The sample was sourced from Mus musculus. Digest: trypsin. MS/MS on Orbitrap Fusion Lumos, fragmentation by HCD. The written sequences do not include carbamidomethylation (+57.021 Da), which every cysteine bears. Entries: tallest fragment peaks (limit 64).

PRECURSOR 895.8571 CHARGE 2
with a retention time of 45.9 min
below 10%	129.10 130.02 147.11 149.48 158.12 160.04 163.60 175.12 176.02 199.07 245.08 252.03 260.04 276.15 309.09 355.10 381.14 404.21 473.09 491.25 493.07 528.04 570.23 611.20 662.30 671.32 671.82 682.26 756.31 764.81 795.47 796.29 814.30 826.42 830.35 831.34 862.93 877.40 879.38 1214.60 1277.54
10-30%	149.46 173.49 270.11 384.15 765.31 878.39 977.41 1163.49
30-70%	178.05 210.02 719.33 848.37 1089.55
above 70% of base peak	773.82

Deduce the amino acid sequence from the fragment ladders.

The neutral mass is 1789.700 Da for the 2+ precursor at m/z 895.8571.

With water plus a proton (19.018) as the starting point, the y ladder from the C-terminus reads:
y1 147.11: +128.09 = K
y2 276.15: +129.04 = E
y? 404.21: +128.06 = possibly Q, or A + G
y? 491.25: +87.04 = S
y? 662.30: +171.05 = possibly G + N
y? 719.33: +57.03 = G
y? 848.37: +129.04 = E
y? 977.41: +129.04 = E
y? 1163.49: +186.08 = W
y? 1277.54: +114.05 = N
Remaining mass between the last y ion and MH+: 513.17 = a stretch of undetermined residues

b series (read from the N-terminus; start 1.007, a proton):
b2 245.08: +244.07 = possibly D + E, or M(+15.99) + P
b? 814.30: +569.22 = a stretch of undetermined residues

Between the cleavages of b 245.08 and y 1277.54, by the precursor mass: 269.09 = a stretch of undetermined residues

Together the steps give <244.07><269.09>NWEEG<171.05>S<128.06>EK, with each open stretch written as its mass.

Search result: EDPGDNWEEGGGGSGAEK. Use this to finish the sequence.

The gap of 244.07 is ED, calculated 244.070.
The gap of 269.09 is PGD, calculated 269.101.
The gap of 171.05 is GGG, calculated 171.064.
The gap of 128.06 is GA, calculated 128.059.
Calculated mass 1789.703 Da; observed 1789.700 Da.

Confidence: 99%
Peak labels: 147.11 y1+, 276.15 y2+, 404.21 y4+, 491.25 y5+, 662.30 y8+, 719.33 y9+, 848.37 y10+, 977.41 y11+, 1163.49 y12+, 1277.54 y13+, 773.82 y16++, 831.34 y17++, 245.08 b2+, 814.30 b7+, 129.10 y1-H2O+, 830.35 y10-H2O+, 764.81 y16-H2O++, 765.31 y16-NH3++, 381.14 b4-H2O+, 611.20 b6-NH3+, 796.29 b7-H2O+, 270.11 DPG internal, 384.15 PGDN internal, 570.23 PGDNW internal